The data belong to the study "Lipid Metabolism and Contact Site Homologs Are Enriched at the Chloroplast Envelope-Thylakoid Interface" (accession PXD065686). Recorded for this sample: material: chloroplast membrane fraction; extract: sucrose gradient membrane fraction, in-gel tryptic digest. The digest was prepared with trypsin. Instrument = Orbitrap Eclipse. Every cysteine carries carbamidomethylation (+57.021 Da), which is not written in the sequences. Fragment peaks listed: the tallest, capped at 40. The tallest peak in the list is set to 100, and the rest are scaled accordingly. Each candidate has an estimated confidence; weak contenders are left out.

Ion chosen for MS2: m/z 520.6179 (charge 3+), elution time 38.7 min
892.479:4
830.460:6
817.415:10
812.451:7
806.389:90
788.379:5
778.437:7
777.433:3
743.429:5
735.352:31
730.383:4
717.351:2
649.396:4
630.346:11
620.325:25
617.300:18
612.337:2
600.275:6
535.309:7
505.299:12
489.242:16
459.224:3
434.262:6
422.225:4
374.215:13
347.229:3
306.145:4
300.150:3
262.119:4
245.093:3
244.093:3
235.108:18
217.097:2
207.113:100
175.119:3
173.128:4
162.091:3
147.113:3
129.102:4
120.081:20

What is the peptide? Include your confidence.
KISETAISLQDGAAR (prob. 99%)

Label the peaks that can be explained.
175.119  y1
374.215  y4
489.242  y5
617.300  y6
730.383  y7
817.415  y8
630.346  b6
743.429  b7
830.460  b8
600.275  y6-NH3
300.150  y6-H2O++
612.337  b6-H2O
812.451  b8-H2O
244.093  DGA internal

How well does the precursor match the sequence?
Expected m/z 520.6178; deviation +0.2 ppm.

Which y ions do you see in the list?
y1, y4, y5, y6, y7 and y8.

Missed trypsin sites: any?
Cleavage did not occur after K1; the total is 1.

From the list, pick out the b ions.
b6, b7 and b8.